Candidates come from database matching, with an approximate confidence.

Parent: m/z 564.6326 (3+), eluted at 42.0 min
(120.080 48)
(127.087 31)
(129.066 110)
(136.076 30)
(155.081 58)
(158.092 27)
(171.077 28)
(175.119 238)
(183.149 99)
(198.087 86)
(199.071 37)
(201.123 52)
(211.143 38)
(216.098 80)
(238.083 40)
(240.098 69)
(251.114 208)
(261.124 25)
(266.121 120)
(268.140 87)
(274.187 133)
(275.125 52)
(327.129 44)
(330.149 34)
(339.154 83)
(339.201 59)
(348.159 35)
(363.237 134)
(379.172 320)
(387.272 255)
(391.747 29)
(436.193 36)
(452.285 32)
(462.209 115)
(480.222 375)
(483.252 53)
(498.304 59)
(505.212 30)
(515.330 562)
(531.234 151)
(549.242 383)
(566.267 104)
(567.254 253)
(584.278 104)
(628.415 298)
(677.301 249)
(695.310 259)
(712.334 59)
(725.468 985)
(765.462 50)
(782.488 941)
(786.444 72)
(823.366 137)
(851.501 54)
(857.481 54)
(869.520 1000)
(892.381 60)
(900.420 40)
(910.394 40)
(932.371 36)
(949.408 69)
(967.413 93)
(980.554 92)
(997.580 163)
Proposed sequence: [Acetyl]-AHQTSQQSGPLQLVR [99%]
PTMs: acetylation on the N-terminus
Precursor error: +0.5 ppm
Explained intensity: 84%
Backbone bonds with an ion: 13 of 14
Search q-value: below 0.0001
Organism: Sordaria macrospora
Measured neutral mass: 1690.876 Da
Order not shown by the fragments: A1-H2
Matched peaks: 175.119 y1+; 274.187 y2+; 387.272 y3+; 515.330 y4+; 628.415 y5+; 725.468 y6+; 363.237 y6++; 782.488 y7+; 391.747 y7++; 869.520 y8+; 997.580 y9+; 251.114 b2+; 379.172 b3+; 480.222 b4+; 567.254 b5+; 695.310 b6+; 348.159 b6++; 823.366 b7+; 910.394 b8+; 967.413 b9+; 158.092 y1-NH3+; 498.304 y4-NH3+; 765.462 y7-NH3+; 980.554 y9-NH3+; 462.209 b4-H2O+; 549.242 b5-H2O+; 275.125 b5-H2O++; 677.301 b6-H2O+; 339.154 b6-H2O++; 949.408 b9-H2O+; 127.087 internal-GP-CO; 155.081 internal-GP; 183.149 internal-PL-CO; 198.087 internal-SQ-H2O; 211.143 internal-PL; 216.098 internal-SQ; 339.201 internal-PLQ; 452.285 internal-PLQL

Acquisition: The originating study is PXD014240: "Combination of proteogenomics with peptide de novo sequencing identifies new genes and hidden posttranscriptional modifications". Source species: Sordaria macrospora. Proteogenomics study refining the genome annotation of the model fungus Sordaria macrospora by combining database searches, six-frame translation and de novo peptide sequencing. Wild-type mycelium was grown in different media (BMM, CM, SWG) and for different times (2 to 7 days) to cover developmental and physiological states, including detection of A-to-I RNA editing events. The sample: strain: R19027 (wild type); genotype: wild type; genome: PRJNA391581; material: mycelium; time: 7 days; medium: BMM liquid medium; method: trypsin digestion, pH 8. Cleaved with trypsin.